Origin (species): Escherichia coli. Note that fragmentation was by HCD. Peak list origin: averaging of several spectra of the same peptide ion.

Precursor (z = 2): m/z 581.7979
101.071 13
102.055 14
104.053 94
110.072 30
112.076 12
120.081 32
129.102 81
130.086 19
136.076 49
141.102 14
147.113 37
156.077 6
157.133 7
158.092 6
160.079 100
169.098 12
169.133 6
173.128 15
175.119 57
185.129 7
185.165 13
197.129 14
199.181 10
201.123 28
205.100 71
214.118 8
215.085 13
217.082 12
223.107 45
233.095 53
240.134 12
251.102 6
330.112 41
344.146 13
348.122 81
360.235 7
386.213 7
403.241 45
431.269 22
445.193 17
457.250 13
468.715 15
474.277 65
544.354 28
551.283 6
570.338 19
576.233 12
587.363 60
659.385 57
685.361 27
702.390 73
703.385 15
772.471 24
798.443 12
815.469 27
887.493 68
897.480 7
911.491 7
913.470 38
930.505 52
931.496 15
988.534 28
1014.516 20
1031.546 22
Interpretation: MTDLDLAGK[Carbamyl]R - high, 99%
Modifications: carbamylation on K9
Elemental formula: C47H83N15O17S
Calculated mass: 1161.5812 Da
Explained intensity: 54%
Protein: Phosphoglycerate kinase (pgk, P0A799)
Protein positions: 6-15
Taxon: Escherichia coli
Residues the ladder does not order: G8-K9
Assigned peaks: 104.053 [immonium M], 157.133 [internal LA-CO], 158.092 [y(1)-NH3], 175.119 [y(1)], 185.129 [internal LA], 205.100 [a(2)], 215.085 [b(2)-H2O], 217.082 [internal TD], 233.095 [b(2)], 330.112 [b(3)-H2O], 344.146 [internal DLD], 348.122 [b(3)], 386.213 [y(3)-NH3], 403.241 [y(3)], 445.193 [internal TDLD], 457.250 [y(4)-NH3], 474.277 [y(4)], 570.338 [y(5)-NH3], 576.233 [b(5)], 587.363 [y(5)], 685.361 [y(6)-NH3], 702.390 [y(6)], 703.385 [y(6) iso1], 798.443 [y(7)-NH3], 815.469 [y(7)], 913.470 [y(8)-NH3], 930.505 [y(8)], 931.496 [y(8) iso1], 1014.516 [y(9)-NH3], 1031.546 [y(9)]